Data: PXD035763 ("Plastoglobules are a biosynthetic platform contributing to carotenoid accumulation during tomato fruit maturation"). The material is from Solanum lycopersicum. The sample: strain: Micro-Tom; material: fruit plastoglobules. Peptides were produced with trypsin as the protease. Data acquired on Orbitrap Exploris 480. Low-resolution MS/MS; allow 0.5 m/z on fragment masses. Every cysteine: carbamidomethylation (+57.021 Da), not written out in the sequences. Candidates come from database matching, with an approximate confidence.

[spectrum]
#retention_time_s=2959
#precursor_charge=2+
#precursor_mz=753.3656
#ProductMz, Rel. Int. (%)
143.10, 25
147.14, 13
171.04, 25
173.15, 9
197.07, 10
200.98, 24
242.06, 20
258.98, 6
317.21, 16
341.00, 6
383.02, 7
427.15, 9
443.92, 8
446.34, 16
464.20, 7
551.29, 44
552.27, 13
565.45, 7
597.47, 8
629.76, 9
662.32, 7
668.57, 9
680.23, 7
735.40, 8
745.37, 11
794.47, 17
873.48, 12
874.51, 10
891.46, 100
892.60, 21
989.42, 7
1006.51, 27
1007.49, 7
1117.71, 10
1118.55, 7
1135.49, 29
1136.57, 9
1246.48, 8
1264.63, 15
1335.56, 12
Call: GLAEEDPNEPHGLK
Match confidence: 99%
Modifications: none; Calculated monoisotopic mass: 1504.7158 Da; Error: +0.6 ppm; Cleavages seen: 10 of 13; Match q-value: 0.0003; From protein: Lipoxygenase (loxC, Q96573); Neutral mass: 1504.717 Da; Order not shown by the fragments: G1-L2, N8-E9, P10-H11
Peak identities:
* 891.46 = y8
* 551.29 = y5
* 1135.49 = y10
* 1006.51 = y9
* 171.04 = b2
* 143.10 = a2
* 892.60 = y8 M+1
* 242.06 = b3
* 794.47 = y7
* 446.34 = y8^2+
* 317.21 = y3
* 1264.63 = y11
* 552.27 = y5 M+1
* 147.14 = y1
* 1335.56 = y12
* 873.48 = y8-H2O
* 668.57 = y12^2+
* 1136.57 = y10 M+1
* 1246.48 = b12
* 662.32 = y6-H2O
* 1007.49 = y9 M+1
* 989.42 = y9-NH3